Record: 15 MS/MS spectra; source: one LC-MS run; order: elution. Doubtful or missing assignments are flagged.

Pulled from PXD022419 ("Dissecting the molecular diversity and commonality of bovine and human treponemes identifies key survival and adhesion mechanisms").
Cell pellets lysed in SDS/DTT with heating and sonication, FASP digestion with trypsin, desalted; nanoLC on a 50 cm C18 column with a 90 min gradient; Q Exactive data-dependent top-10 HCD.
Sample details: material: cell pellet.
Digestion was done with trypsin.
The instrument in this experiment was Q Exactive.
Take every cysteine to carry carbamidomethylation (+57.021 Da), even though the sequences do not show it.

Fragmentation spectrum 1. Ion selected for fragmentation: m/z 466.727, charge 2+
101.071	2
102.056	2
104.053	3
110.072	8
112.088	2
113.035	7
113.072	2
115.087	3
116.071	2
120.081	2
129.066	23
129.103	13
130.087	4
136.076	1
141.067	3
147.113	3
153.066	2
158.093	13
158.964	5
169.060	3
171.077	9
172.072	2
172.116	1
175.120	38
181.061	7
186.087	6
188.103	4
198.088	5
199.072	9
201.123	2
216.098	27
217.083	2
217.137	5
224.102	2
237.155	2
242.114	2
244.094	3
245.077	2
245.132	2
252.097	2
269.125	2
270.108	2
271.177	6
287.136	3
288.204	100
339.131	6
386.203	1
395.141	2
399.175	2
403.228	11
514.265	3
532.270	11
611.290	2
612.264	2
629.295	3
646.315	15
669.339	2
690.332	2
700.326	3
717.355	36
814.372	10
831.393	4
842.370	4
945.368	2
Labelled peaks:
ion	m/z
imm E	102.056
imm R-NH3	112.088
y1-NH3+	158.093
y1+	175.120
internal NA	186.087
a2+	188.103
b2-H2O+	198.088
b2-NH3+	199.072
b2+	216.098
internal ED-CO	217.083
internal NE	244.094
internal ED	245.077
b3-H2O+	269.125
b3-NH3+	270.108
y2-NH3+	271.177
b3+	287.136
y2+	288.204
y3-NH3+	386.203
y3+	403.228
y4-H2O+	514.265
y4+	532.270
y5-NH3+	629.295
y5+	646.315
y6-NH3+	700.326
y6+	717.355
y7-NH3+	814.372
y7+	831.393
Peptide call: TNANEDLR
Confidence in the match: firm, 99%
Other candidates: none

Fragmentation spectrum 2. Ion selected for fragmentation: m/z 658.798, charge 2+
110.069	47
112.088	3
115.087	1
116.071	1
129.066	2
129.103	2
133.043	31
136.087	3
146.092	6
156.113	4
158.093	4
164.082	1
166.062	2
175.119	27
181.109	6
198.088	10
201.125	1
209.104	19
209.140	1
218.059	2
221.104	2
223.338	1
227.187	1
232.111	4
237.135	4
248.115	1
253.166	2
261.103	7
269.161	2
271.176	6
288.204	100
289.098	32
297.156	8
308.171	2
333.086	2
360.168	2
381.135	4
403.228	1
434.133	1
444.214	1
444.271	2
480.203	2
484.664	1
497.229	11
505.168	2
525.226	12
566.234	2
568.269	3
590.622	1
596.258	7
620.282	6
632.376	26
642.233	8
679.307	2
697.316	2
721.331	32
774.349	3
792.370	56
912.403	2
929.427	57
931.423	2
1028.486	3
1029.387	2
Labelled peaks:
ion	m/z
imm H	110.069
imm R-NH3	112.088
b2+	129.066
imm C(cam)	133.043
y1-NH3+	158.093
y1+	175.119
internal HA-CO	181.109
internal HA	209.104
internal VH-CO	209.140
internal GC	218.059
internal VH	237.135
a3+	261.103
y2-NH3+	271.176
y2+	288.204
b3+	289.098
internal VHA	308.171
internal GCD	333.086
y3+	403.228
internal TGCD	434.133
a5+	497.229
b5+	525.226
a6+	568.269
b6+	596.258
y5+	620.282
b7-H2O+	679.307
b7+	697.316
y6+	721.331
y7-H2O+	774.349
y7+	792.370
y8-NH3+	912.403
y8+	929.427
y9+	1028.486
b10+	1029.387
Peptide call: AGCVHATGCDIR
Confidence in the match: firm, 99%
Other candidates: none

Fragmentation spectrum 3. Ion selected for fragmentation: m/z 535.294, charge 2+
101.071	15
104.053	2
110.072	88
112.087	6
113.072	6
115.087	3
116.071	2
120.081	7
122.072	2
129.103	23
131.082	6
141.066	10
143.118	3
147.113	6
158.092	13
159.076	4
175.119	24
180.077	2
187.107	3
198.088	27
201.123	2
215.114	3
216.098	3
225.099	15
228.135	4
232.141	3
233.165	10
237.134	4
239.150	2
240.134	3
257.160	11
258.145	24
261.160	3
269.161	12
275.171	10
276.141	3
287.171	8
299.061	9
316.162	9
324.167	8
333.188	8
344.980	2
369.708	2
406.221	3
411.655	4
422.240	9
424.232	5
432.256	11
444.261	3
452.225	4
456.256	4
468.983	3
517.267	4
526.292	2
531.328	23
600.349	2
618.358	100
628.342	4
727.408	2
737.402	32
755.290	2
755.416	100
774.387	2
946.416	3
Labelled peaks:
ion	m/z
imm H	110.072
imm R-NH3	112.087
a2+	131.082
b2-H2O+	141.066
y1-NH3+	158.092
b2+	159.076
y1+	175.119
internal SV	187.107
b3-H2O+	198.088
internal VT	201.123
y2-NH3+	215.114
b3+	216.098
internal HS	225.099
y2+	232.141
internal VH	237.134
internal TGV-H2O	240.134
y5-H2O++	257.160
internal TGV	258.145
y3-NH3+	316.162
internal VHS	324.167
y3+	333.188
a5+	424.232
y4+	432.256
b5+	452.225
y9++	456.256
y5+	531.328
y6-H2O+	600.349
y6+	618.358
y7+	755.416
Peptide call: GTGVHSVVTGR
Confidence in the match: firm, 99%
Other candidates: none

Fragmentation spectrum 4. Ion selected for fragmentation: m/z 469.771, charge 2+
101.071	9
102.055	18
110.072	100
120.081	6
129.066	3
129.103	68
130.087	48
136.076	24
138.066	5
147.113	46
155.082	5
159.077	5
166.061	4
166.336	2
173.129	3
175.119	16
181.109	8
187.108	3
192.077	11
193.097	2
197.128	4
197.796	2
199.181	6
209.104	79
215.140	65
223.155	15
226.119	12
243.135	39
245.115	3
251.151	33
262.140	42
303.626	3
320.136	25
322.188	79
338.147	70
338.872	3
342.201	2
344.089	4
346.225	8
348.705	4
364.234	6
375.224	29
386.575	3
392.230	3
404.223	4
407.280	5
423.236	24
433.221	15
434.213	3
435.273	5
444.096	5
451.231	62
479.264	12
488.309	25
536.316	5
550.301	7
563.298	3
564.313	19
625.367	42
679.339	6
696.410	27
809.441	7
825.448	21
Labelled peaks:
ion	m/z
imm E	102.055
imm H	110.072
y1-H2O+	129.103
y1-NH3+	130.087
y1+	147.113
internal AH-CO	181.109
internal AH	209.104
a2+	215.140
internal HL-CO	223.155
b4++	226.119
b2+	243.135
y2-NH3+	245.115
internal HL	251.151
y2+	262.140
internal EAH-H2O	320.136
internal AHL	322.188
internal EAH	338.147
internal LID	342.201
y6++	348.705
internal HLI	364.234
y3+	375.224
y7-H2O++	404.223
a4+	423.236
b4-H2O+	433.221
internal AHLI	435.273
b4+	451.231
internal HLID	479.264
y4+	488.309
a5+	536.316
b5+	564.313
y5+	625.367
y6+	696.410
y7+	825.448
Peptide call: IEAHLIDK
Confidence in the match: firm, 99%
Other candidates: none

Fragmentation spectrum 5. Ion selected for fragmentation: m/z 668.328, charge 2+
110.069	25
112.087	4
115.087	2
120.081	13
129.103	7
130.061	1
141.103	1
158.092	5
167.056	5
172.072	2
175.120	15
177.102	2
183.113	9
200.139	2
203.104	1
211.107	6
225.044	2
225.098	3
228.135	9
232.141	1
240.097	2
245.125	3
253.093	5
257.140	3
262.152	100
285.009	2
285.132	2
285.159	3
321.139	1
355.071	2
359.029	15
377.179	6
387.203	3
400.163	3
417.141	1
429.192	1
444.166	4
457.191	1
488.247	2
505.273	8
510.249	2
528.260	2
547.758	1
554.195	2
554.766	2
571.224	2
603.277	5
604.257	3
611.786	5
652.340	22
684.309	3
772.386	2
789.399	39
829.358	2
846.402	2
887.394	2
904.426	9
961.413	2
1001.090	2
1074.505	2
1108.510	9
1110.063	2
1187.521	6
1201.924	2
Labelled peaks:
ion	m/z
imm H	110.069
imm R-NH3	112.087
imm F	120.081
y1-NH3+	158.092
internal NG	172.072
y1+	175.120
a2+	200.139
b2-NH3+	211.107
internal DH-CO	225.098
b2+	228.135
y2-NH3+	245.125
internal DH	253.093
y2+	262.152
b3+	285.159
y3+	377.179
internal FDH	400.163
y4-NH3+	488.247
y4+	505.273
internal DHFK	528.260
y9++	554.766
y10-NH3++	603.277
y10++	611.786
y5+	652.340
b6+	684.309
y6-NH3+	772.386
y6+	789.399
y7-NH3+	887.394
y7+	904.426
b9+	1074.505
y9+	1108.510
Peptide call: LNGFDHFKDSR
Confidence in the match: firm, 99%
Other candidates: none

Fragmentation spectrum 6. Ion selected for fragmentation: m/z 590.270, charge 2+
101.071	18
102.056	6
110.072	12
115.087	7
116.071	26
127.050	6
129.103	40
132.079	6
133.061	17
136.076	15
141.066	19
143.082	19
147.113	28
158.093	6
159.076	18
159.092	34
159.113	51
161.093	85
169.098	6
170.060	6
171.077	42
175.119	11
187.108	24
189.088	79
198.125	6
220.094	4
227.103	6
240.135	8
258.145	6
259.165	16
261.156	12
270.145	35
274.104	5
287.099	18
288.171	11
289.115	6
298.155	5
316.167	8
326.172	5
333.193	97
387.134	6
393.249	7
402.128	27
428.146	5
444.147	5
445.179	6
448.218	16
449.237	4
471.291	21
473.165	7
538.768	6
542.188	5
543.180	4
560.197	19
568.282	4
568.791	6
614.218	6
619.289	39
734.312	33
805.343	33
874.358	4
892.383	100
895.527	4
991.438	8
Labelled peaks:
ion	m/z
y1-H2O+	129.103
internal SA-H2O	141.066
y1+	147.113
internal SA	159.076
imm W	159.092
internal SV-CO	159.113
a2+	161.093
internal SV-H2O	169.098
b2-H2O+	171.077
internal SV	187.108
b2+	189.088
internal VSA-H2O	240.135
internal VSA	258.145
b3-H2O+	270.145
internal SAD	274.104
internal DGN	287.099
y2-NH3+	316.167
y2+	333.193
internal DGND	402.128
y3+	448.218
y5+	619.289
y6+	734.312
y7+	805.343
y8+	892.383
Peptide call: TSVSADGNDWK
Confidence in the match: firm, 99%
Other candidates: none

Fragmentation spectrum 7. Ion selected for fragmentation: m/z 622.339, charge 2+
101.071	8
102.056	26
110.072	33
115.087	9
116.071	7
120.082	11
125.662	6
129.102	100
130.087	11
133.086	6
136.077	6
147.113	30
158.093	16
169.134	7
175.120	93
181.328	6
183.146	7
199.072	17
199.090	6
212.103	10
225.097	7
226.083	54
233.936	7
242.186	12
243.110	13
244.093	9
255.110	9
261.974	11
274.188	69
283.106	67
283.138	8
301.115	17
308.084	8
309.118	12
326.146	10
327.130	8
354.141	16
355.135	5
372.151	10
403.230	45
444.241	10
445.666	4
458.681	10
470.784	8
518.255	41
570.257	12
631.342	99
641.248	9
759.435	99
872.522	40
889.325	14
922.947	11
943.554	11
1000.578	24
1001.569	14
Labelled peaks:
ion	m/z
a1+	102.056
y1-NH3+	158.093
y1+	175.120
b2-H2O+	226.083
internal LK	242.186
internal NGA	243.110
b2+	244.093
y2+	274.188
b3-H2O+	283.106
b3+	301.115
b4-H2O+	354.141
b4+	372.151
y3+	403.230
y4+	518.255
y5+	631.342
y6+	759.435
y7+	872.522
y8+	943.554
y9+	1000.578
Peptide call: ENGALKIDEVR
Confidence in the match: firm, 99%
Other candidates: none

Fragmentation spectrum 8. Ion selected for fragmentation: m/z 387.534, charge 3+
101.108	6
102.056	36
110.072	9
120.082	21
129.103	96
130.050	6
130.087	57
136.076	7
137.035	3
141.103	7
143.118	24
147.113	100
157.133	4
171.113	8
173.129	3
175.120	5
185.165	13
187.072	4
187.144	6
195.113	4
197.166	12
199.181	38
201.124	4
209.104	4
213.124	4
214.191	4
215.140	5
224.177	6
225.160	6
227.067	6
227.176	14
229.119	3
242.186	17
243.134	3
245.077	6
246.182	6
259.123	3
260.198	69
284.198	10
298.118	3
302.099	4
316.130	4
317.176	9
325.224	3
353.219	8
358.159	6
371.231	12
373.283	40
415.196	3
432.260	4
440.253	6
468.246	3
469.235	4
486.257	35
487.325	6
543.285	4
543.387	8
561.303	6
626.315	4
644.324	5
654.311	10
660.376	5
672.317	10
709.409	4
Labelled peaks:
ion	m/z
imm K	101.108
imm E	102.056
y1-H2O+	129.103
y1-NH3+	130.087
y1+	147.113
y3++	187.144
y2+	260.198
b3-H2O+	298.118
b3+	316.130
internal DEL	358.159
y3+	373.283
Peptide call: M(+15.99)APEVDELLK
Confidence in the match: fair, 75%
Other candidates: none
Probably mixed in: KLEDEGIILK, charge 3, m/z 386.57; its peaks: b2+ 242.186, b3+ 371.231, b4+ 486.257, y5+ 543.387, b6+ 672.317

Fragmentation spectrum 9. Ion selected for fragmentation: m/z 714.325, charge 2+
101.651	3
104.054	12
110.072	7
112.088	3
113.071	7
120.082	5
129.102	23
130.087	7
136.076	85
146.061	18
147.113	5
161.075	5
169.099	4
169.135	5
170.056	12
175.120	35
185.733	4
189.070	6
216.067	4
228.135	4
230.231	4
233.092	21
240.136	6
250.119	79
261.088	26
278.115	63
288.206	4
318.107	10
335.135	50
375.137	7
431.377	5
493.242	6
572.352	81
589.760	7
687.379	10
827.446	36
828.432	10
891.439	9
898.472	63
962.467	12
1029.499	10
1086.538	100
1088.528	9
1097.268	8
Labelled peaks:
ion	m/z
imm M	104.054
imm R-NH3	112.088
imm Y	136.076
internal GM-CO	161.075
y1+	175.120
internal GM	189.070
internal NL	228.135
a2+	250.119
b2-NH3+	261.088
b2+	278.115
y2+	288.206
b3-NH3+	318.107
b3+	335.135
y5+	572.352
y6+	687.379
y8+	891.439
y9-CH4SO+	898.472
y9+	962.467
y11-CH4SO+	1086.538
Peptide call: NYGMAGM(+15.99)DGNLIR
Confidence in the match: firm, 98%
Other candidates: none

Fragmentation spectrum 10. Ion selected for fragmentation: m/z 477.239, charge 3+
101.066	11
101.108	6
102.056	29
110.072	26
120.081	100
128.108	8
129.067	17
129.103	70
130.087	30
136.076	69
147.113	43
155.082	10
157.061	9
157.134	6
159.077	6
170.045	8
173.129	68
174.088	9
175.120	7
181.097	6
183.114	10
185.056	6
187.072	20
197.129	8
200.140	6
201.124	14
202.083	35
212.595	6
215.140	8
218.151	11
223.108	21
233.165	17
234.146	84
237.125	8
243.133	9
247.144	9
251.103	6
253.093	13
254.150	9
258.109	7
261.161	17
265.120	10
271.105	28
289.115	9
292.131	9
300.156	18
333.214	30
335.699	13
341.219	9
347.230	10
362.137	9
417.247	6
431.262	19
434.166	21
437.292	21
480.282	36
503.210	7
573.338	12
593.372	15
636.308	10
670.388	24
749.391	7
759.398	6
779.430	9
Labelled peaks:
ion	m/z
imm K	101.108
imm E	102.056
imm F	120.081
internal AG	129.067
y1-H2O+	129.103
y1-NH3+	130.087
imm Y	136.076
y1+	147.113
internal GE-CO	159.077
a2+	174.088
b2-NH3+	185.056
internal GE	187.072
b2+	202.083
internal EI-CO	215.140
internal SY-CO	223.108
internal IF-CO	233.165
y2+	234.146
internal EI	243.133
internal FV	247.144
internal SY	251.103
internal AGE	258.109
internal IF	261.161
b3-H2O+	271.105
b3+	289.115
internal YQ	292.131
internal GEI	300.156
y3+	333.214
b4-H2O+	434.166
y4+	480.282
y5+	593.372
y7+	779.430
Peptide call: NSSYQAGEIFVSK
Confidence in the match: firm, 99%
Other candidates: none

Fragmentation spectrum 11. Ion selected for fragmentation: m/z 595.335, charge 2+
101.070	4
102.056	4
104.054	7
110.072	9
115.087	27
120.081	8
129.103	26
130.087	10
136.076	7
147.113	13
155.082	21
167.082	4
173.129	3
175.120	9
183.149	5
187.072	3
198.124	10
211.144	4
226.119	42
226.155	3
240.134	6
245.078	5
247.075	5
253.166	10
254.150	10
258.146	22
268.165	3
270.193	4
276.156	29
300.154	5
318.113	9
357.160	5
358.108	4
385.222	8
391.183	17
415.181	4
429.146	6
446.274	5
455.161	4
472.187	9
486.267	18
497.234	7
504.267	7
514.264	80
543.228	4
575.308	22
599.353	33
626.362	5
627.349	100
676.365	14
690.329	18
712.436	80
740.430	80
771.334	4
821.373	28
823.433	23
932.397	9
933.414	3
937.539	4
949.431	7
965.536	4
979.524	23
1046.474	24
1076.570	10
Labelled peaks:
ion	m/z
imm E	102.056
imm F	120.081
y1+	175.120
a2+	183.149
b2+	211.144
b3+	268.165
y4+	446.274
y5+	575.308
y6+	676.365
y7+	823.433
y9+	979.524
y10+	1076.570
Peptide call: LPGVFTEGLTR
Confidence in the match: good, 90%
Other candidates: none
Probably mixed in: IRDELLPQMDALDEK, charge 3, m/z 595.98; its peaks: y1+ 147.113, b2+ 270.193, y2+ 276.156, b3+ 385.222, y3+ 391.183, y4+ 504.267, b4+ 514.264, b5+ 627.349, y6+ 690.329, b6+ 740.430, y7+ 821.373, y8+ 949.431

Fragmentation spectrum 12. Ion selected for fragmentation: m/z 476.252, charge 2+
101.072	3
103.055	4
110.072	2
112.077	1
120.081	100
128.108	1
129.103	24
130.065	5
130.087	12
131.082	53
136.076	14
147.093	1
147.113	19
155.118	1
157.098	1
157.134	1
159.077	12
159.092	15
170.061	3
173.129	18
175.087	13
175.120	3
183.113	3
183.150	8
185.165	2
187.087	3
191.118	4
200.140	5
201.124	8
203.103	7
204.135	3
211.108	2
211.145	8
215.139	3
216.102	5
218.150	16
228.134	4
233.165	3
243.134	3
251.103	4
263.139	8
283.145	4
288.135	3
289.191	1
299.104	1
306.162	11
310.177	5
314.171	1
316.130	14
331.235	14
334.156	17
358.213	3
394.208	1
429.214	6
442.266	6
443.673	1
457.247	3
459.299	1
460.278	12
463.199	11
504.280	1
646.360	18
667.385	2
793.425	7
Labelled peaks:
ion	m/z
imm F	120.081
y1-H2O+	129.103
y1-NH3+	130.087
a2+	131.082
y1+	147.113
b2+	159.077
imm W	159.092
y2-H2O+	200.140
y2-NH3+	201.124
internal EL-CO	215.139
y2+	218.150
internal EL	243.134
b3-H2O+	288.135
internal FW-CO	306.162
internal ELA	314.171
internal WE	316.130
y3+	331.235
internal FW	334.156
internal WEL	429.214
y4-H2O+	442.266
y4+	460.278
internal FWE	463.199
y5+	646.360
y6+	793.425
Peptide call: SAFWELAK
Confidence in the match: firm, 99%
Other candidates: none

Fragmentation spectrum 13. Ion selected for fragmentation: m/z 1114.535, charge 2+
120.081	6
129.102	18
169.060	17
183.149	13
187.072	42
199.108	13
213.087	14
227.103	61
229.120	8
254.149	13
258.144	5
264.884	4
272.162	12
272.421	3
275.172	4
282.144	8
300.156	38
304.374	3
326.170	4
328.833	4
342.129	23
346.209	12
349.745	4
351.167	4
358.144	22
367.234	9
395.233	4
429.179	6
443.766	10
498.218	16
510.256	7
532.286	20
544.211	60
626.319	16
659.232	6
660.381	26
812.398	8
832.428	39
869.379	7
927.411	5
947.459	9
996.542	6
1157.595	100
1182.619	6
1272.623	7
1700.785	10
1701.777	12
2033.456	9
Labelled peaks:
ion	m/z
y1-H2O+	129.102
b2-H2O+	169.060
b2+	187.072
internal PE-CO	199.108
internal DP	213.087
internal PE	227.103
internal LD	229.120
y2-NH3+	258.144
a3+	272.162
y2+	275.172
b3-H2O+	282.144
b3+	300.156
internal LDP	326.170
internal DPE	342.129
y3+	346.209
internal PEM	358.144
b4-H2O+	395.233
internal PEMA	429.179
internal PIDGD	498.218
b5-H2O+	510.256
y4+	532.286
internal PEMAD	544.211
internal PIDGDK	626.319
y5+	660.381
y7+	832.428
y8+	947.459
y10+	1157.595
y11+	1272.623
y15+	1700.785
y15+ 13C	1701.777
Peptide call: EGLLDPEMADPIDGDKWAQK
Confidence in the match: firm, 99%
Other candidates: none

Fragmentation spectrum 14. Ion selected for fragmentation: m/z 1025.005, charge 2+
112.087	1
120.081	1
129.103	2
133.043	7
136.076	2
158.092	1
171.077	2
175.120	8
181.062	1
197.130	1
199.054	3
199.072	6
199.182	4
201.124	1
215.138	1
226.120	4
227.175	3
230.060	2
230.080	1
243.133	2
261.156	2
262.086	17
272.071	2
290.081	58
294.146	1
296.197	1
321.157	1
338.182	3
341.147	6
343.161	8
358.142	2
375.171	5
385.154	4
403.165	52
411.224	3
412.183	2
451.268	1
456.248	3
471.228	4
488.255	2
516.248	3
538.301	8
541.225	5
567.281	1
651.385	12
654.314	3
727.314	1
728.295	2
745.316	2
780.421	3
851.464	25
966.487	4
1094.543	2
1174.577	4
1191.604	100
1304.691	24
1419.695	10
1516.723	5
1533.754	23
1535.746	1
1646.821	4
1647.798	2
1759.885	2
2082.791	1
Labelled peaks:
ion	m/z
imm R-NH3	112.087
a1+	133.043
imm Y	136.076
y1-NH3+	158.092
y1+	175.120
internal LI-CO	199.182
internal IS	201.124
internal EL-CO	215.138
internal PQ	226.120
internal LI	227.175
internal EL	243.133
a2+	262.086
b2-H2O+	272.071
b2+	290.081
y2-NH3+	321.157
y2+	338.182
internal PQD	341.147
internal IND	343.161
a3+	375.171
b3-H2O+	385.154
b3+	403.165
internal PQDA	412.183
y3+	451.268
internal LIND	456.248
a4+	488.255
b4+	516.248
y4+	538.301
internal PQDAE	541.225
y5+	651.385
internal PQDAEI	654.314
b6-H2O+	727.314
b6-NH3+	728.295
b6+	745.316
y6+	780.421
y7+	851.464
y8+	966.487
y9+	1094.543
y10-NH3+	1174.577
y10+	1191.604
y11+	1304.691
y12+	1419.695
y13-NH3+	1516.723
y13+	1533.754
y14+	1646.821
Peptide call: CELINDLPQDAEISIYR
Confidence in the match: firm, 99%
Other candidates: none

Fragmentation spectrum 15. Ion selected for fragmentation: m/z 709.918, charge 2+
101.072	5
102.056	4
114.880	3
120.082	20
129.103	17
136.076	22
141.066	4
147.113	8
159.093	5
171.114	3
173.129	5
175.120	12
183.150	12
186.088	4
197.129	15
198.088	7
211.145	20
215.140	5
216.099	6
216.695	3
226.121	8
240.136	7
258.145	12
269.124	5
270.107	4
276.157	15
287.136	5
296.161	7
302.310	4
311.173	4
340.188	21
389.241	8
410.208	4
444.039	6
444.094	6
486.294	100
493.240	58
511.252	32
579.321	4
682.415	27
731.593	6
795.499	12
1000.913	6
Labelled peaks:
ion	m/z
imm Q	101.072
imm E	102.056
y1-H2O+	129.103
y1+	147.113
internal IP-CO	183.150
internal AN	186.088
a2+	197.129
internal NT-H2O	198.088
internal IP	211.145
internal TL	215.140
internal NT	216.099
y2-H2O+	258.145
internal ANT-H2O	269.124
y2+	276.157
internal ANT	287.136
b3+	296.161
internal PLE	340.188
y3+	389.241
b4+	410.208
y4+	486.294
b5-H2O+	493.240
b5+	511.252
y6+	682.415
y7+	795.499
Peptide call: (-17.03)-QLANTLIPVPLEK
Confidence in the match: firm, 99%
Other candidates: none